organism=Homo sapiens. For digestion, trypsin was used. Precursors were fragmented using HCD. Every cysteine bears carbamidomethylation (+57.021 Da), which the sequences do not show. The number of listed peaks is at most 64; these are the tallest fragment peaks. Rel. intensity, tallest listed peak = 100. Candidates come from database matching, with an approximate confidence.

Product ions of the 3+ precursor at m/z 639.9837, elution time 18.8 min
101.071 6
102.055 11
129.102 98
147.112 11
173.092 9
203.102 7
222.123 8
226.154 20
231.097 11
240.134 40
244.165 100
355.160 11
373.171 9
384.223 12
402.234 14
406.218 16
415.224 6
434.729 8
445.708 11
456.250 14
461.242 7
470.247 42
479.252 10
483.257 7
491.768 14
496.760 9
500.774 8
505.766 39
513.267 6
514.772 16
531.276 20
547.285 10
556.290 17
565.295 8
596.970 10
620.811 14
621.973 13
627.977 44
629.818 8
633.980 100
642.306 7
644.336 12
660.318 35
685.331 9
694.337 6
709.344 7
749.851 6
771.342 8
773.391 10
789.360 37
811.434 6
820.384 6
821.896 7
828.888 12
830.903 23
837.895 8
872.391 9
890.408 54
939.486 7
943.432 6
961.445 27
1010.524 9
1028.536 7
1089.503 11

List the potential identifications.
EKDKKAEGAATEEEGTPK
How sure: 0.99

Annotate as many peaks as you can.
mz,ion
102.055,a1
129.102,y1-H2O
147.112,y1
173.092,int AT
203.102,int TE-CO
226.154,y2-H2O
231.097,int TE
240.134,b2-H2O
244.165,y2
355.160,b3-H2O
373.171,b3
384.223,y4-H2O
402.234,y4
406.218,b7-H2O 2+
415.224,b7 2+
434.729,b8-H2O 2+
445.708,y8 2+
470.247,b9-H2O 2+
479.252,b9 2+
483.257,b4-H2O
505.766,b10-H2O 2+
513.267,y5-H2O
514.772,b10 2+
531.276,y5
556.290,b11-H2O 2+
565.295,b11 2+
596.970,y17 3+
620.811,b12-H2O 2+
629.818,b12 2+
633.980,precursor-H2O 3+
642.306,y6-H2O
660.318,y6
685.331,b13-H2O 2+
694.337,b13 2+
709.344,y14 2+
749.851,b14-H2O 2+
773.391,y15 2+
789.360,y7
811.434,b7-H2O
821.896,y16-H2O 2+
828.888,b16-H2O 2+
830.903,y16 2+
837.895,b16 2+
872.391,y8-H2O
890.408,y8
939.486,b9-H2O
943.432,y9-H2O
961.445,y9
1010.524,b10-H2O
1028.536,b10
1089.503,y11